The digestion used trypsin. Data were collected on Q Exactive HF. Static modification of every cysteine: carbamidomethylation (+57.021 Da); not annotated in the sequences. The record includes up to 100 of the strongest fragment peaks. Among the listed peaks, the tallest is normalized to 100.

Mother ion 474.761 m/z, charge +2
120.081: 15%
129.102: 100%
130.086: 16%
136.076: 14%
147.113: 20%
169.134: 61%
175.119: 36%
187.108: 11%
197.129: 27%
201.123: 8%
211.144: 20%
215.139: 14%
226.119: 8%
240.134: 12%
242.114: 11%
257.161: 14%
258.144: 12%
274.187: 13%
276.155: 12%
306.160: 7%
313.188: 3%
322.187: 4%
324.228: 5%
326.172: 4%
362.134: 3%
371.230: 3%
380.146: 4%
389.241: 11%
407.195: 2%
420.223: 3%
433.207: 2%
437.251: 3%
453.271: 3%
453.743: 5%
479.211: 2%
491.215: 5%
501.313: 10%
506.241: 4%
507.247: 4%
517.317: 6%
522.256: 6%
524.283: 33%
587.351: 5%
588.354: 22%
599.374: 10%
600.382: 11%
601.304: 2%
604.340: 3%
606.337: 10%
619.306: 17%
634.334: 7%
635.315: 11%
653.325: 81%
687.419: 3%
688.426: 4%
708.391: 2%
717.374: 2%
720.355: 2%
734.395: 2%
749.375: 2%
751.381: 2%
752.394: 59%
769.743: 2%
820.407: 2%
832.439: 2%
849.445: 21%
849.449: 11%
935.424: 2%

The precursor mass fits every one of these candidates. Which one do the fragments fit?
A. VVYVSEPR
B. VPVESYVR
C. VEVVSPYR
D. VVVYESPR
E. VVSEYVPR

The answer is B. For the b and y ions, the match counts are 2 for A, 8 for B, 2 for C, 2 for D and 2 for E.

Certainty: near certain, 99%
Ions assigned:
175.119 y1
274.187 y2
437.251 y3
524.283 y4
653.325 y5
752.394 y6
849.445 y7
197.129 b2
257.161 y2-NH3
420.223 y3-NH3
635.315 y5-H2O
169.134 a2
326.172 internal-PVE
362.134 internal-ESY-H2O
380.146 internal-ESY
479.211 internal-VESY
136.076 immonium Y